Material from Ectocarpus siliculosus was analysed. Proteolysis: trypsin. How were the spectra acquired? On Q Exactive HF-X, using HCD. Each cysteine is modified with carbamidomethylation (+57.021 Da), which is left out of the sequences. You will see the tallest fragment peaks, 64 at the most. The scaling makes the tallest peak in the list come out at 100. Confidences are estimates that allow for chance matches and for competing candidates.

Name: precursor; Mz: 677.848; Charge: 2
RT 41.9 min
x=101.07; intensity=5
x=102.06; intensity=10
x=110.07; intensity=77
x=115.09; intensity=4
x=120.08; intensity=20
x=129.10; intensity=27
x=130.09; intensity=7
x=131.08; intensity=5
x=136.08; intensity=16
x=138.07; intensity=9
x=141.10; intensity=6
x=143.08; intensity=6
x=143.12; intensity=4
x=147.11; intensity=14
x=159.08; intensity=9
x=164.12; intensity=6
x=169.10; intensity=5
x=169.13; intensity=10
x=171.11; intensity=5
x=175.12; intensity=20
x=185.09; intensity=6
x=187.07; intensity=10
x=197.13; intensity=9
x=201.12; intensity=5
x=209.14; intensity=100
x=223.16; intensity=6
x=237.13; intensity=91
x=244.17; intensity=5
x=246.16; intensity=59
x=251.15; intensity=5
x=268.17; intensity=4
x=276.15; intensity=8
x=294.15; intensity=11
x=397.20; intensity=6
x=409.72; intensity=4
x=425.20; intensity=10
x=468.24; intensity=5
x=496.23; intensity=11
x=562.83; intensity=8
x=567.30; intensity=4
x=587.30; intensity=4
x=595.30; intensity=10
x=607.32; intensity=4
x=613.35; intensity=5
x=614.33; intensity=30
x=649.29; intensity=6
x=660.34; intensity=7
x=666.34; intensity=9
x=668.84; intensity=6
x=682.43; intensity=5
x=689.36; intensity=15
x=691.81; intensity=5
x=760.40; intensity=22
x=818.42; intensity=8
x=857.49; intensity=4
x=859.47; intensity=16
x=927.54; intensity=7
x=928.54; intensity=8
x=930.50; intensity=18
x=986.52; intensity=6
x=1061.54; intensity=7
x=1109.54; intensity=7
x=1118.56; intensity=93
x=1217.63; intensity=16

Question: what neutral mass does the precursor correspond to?
1353.681 Da, found by subtracting 1.00728 from the m/z and multiplying the difference by 2.

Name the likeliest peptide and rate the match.
HVGMAVAGLSADAR
Match probability: 0.99
Competing matches: -

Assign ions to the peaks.
175.12,y1
246.16,y2
689.36,y7
760.40,y8
859.47,y9
930.50,y10
1061.54,y11
1118.56,y12
1217.63,y13
237.13,b2
294.15,b3
425.20,b4
496.23,b5
595.30,b6
666.34,b7
1109.54,b12
614.33,y6-H2O
276.15,b3-H2O
209.14,a2
397.20,a4
468.24,a5
668.84,p-H2O++
131.08,internal SA-CO
143.12,internal AV-CO
159.08,internal SA
171.11,internal AV
187.07,internal AD
201.12,internal LS
110.07,imm(H)

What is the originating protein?
Proteasome subunit alpha type (Esi_0078_0077, D8LT05), residues 73 to 86.